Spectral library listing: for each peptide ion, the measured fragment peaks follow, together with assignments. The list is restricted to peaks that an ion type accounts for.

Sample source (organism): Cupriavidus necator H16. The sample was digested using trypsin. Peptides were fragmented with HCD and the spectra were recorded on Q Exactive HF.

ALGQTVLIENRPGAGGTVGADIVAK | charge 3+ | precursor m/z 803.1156
185.128 (267) = b2 | 186.087 (84) = GQ internal | 201.124 (51) = y2-NH3 | 218.150 (197) = y2
242.150 (55) = b3 | 269.125 (83) = GQT-H2O internal | 287.135 (90) = GQT internal | 299.171 (66) = LGQ internal
314.207 (38) = TVL internal | 317.218 (111) = y3 | 370.208 (82) = b4 | 430.302 (123) = y4
453.247 (59) = b5-H2O | 471.257 (81) = b5 | 545.330 (33) = y5 | 552.315 (100) = b6-H2O
570.325 (70) = b6 | 665.399 (34) = b7-H2O | 666.386 (28) = b7-NH3 | 673.389 (68) = y7
683.411 (34) = b7 | 684.884 (37) = y15++ | 741.905 (196) = y16++ | 797.111 (29) = prec-H2O+++
797.919 (44) = y17-NH3++ | 806.426 (429) = y17++ | 862.968 (602) = y18++ | 911.004 (41) = y19-NH3++
919.510 (1000) = y19++ | 969.045 (448) = y20++ | 1011.060 (31) = y21-NH3++ | 1011.560 (46) = y21-NH3++ 13C
1019.569 (543) = y21++ | 1083.600 (36) = y22++ | 1103.103 (31) = y23-H2O++ | 1103.600 (80) = y23-NH3++
1112.109 (280) = y23++ | 1212.659 (85) = y14
Est. probability: 99%

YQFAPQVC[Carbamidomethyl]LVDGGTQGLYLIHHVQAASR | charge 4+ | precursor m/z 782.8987
226.119 (279) = PQ internal | 274.122 (76) = b2-H2O | 275.103 (83) = b2-NH3 | 292.129 (604) = b2
325.187 (222) = PQV internal | 373.190 (102) = VC[Carbamidomethyl]L internal | 404.225 (76) = y4 | 439.198 (290) = b3
453.240 (89) = y8++ | 485.217 (85) = PQVC[Carbamidomethyl] internal | 510.235 (261) = b4 | 532.284 (167) = y5
631.353 (155) = y6 | 647.854 (142) = y11++ | 732.907 (273) = y13++ | 735.346 (194) = b6
768.411 (359) = y7 | 788.426 (107) = y14-NH3++ | 834.413 (224) = b7 | 847.460 (81) = y15++
847.964 (101) = y15++ 13C | 873.787 (251) = y24+++ | 875.971 (124) = y16++ | 895.975 (85) = y17-NH3++
904.484 (559) = y17++ | 905.476 (690) = y8 | 952.990 (135) = y18-H2O++ | 953.488 (183) = y18-NH3++
961.996 (1000) = y18++ | 994.443 (158) = b8 | 1003.024 (83) = y19-NH3++ | 1011.528 (443) = y19++
1018.557 (203) = y9 | 1068.071 (175) = y20++ | 1107.529 (135) = b9 | 1131.638 (143) = y10
1148.088 (210) = y21++ | 1197.625 (103) = y22++ | 1294.702 (153) = y11
Est. probability: 99%

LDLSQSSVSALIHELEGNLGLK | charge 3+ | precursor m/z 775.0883
198.087 (65) = SQ-H2O internal | 201.123 (637) = a2 | 216.098 (243) = SQ internal | 229.118 (901) = b2
260.197 (74) = y2 | 272.159 (57) = SAL internal | 298.139 (118) = DLS-H2O internal | 303.129 (63) = SQS internal
311.171 (84) = LSQ-H2O internal | 316.150 (150) = DLS internal | 317.218 (215) = y3 | 329.182 (56) = LSQ internal
342.202 (277) = b3 | 411.224 (156) = b4-H2O | 414.197 (72) = LEGN internal | 429.234 (153) = b4
430.301 (78) = y4 | 444.209 (69) = DLSQ internal | 555.301 (255) = y10++ | 557.294 (55) = b5
601.366 (256) = y6 | 611.843 (96) = y11++ | 668.386 (78) = y12++ | 703.905 (118) = y13++
730.409 (201) = y7 | 747.420 (390) = y14++ | 796.954 (224) = y15++ | 840.470 (456) = y16++
843.493 (272) = y8 | 874.981 (68) = y17-H2O++ | 875.481 (112) = y17-NH3++ | 883.986 (1000) = y17++
939.009 (112) = y18-H2O++ | 939.504 (403) = y18-NH3++ | 948.015 (284) = y18++ | 972.536 (401) = y9
982.526 (89) = y19-H2O++ | 983.026 (167) = y19-NH3++ | 991.531 (826) = y19++ | 1048.075 (218) = y20++
1105.588 (165) = y21++ | 1109.595 (989) = y10 | 1222.679 (470) = y11 | 1335.763 (227) = y12
1406.805 (121) = y13 | 1493.836 (272) = y14
Est. probability: 99%

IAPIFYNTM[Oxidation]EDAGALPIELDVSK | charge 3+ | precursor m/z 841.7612
183.149 (187) = PI-CO internal | 185.129 (59) = b2 | 211.144 (127) = PI internal | 234.145 (45) = y2
282.181 (79) = b3 | 333.213 (46) = y3 | 340.187 (87) = PIE internal | 358.212 (63) = PIF internal
367.270 (38) = a4 | 395.266 (46) = b4 | 448.240 (68) = y4 | 450.756 (284) = y8++
453.271 (37) = LPIE internal | 493.160 (24) = TM[Oxidation]ED internal | 507.298 (38) = y9++ | 521.276 (31) = PIFY internal
542.334 (69) = b5 | 561.326 (80) = y5 | 568.298 (146) = PIELD internal | 635.319 (32) = PIFYN internal
667.366 (74) = PIELDV internal | 690.367 (155) = y6 | 705.397 (101) = b6 | 803.452 (79) = y7
819.441 (27) = b7 | 882.496 (30) = y8-H2O | 900.504 (1000) = y8 | 1013.588 (121) = y9
1084.628 (38) = y10 | 1141.647 (130) = y11 | 1212.680 (47) = y12 | 1311.590 (36) = b11
1439.647 (43) = b13 | 1456.751 (23) = y14 | 1510.693 (47) = b14
Est. probability: 99%

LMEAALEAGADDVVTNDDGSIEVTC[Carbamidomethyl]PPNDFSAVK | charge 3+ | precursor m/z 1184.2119
243.134 (33) = LE internal | 245.132 (28) = b2 | 246.181 (20) = y2 | 262.085 (20) = TC[Carbamidomethyl] internal
317.218 (21) = y3 | 332.128 (24) = MEA internal | 374.174 (25) = b3 | 385.208 (39) = EAAL internal
403.164 (23) = MEAA internal | 404.250 (41) = y4 | 424.183 (39) = PPND internal | 445.211 (29) = b4
446.151 (19) = TNDD internal | 487.750 (184) = y9++ | 516.249 (76) = b5 | 551.319 (52) = y5
567.766 (35) = y10++ | 571.250 (20) = PPNDF internal | 601.338 (21) = a6 | 629.334 (72) = b6
666.348 (25) = y6 | 758.377 (89) = b7 | 780.391 (18) = y7 | 829.409 (98) = b8
877.442 (85) = y8 | 886.437 (33) = b9 | 956.485 (41) = y9-H2O | 957.474 (72) = b10
974.494 (1000) = y9 | 1072.498 (27) = b11 | 1117.500 (29) = y10-NH3 | 1134.525 (218) = y10
1187.524 (39) = b12 | 1235.573 (310) = y11 | 1268.582 (21) = b13-H2O | 1286.595 (71) = b13
1334.641 (131) = y12 | 1367.649 (19) = b14-H2O | 1385.661 (69) = b14 | 1445.673 (23) = y13-H2O
1463.683 (172) = y13 | 1486.713 (18) = b15 | 1576.768 (37) = y14 | 1957.849 (23) = b20-NH3
Est. probability: 99%